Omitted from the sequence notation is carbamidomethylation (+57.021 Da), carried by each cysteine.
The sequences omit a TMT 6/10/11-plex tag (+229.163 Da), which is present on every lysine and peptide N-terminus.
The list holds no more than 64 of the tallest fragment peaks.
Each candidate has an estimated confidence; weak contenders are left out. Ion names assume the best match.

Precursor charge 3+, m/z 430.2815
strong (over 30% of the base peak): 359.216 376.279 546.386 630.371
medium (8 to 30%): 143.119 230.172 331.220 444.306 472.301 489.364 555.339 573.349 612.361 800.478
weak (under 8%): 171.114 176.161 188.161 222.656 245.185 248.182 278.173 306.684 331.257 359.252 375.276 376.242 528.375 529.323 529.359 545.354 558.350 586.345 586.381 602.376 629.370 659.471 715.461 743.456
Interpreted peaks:
376.279: y1 +K
489.364: y2 +L
245.185: y2^2+
546.386: y3 +G
659.471: y4 +L
359.216: b1 +E
472.301: b2 +I
573.349: b3 +T
630.371: b4 +G
743.456: b5 +L
800.478: b6 +G
359.252: y1-NH3
528.375: y3-H2O
529.359: y3-NH3
555.339: b3-H2O
612.361: b4-H2O
331.220: a1
444.306: a2
545.354: a3
602.376: a4
715.461: a5
143.119: int GL-CO
171.114: int GL
230.172: tag ion
Proposed sequence: EITGLGLK
Confidence in the match: 0.99
Modified residues: only the fixed ones
Mass error: +4.6 ppm
Explained intensity: 92%
Cleavages seen: 7 of 7
Protein match: Large ribosomal subunit protein bL12 (rplL, B8G1V3)
Species: Desulfitobacterium hafniense
Precursor neutral mass: 1287.823 Da
Stretches of unproven order: none

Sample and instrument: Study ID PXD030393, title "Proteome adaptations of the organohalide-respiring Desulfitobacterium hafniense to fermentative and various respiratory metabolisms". The sample was taken from Desulfitobacterium hafniense DCB-2. Sample details: strain: DCB-2; material: cells; extract: OFF-Gel peptide fraction; fraction: 06. Protease used: trypsin. Instrument = Orbitrap Fusion Lumos; fragmentation = HCD.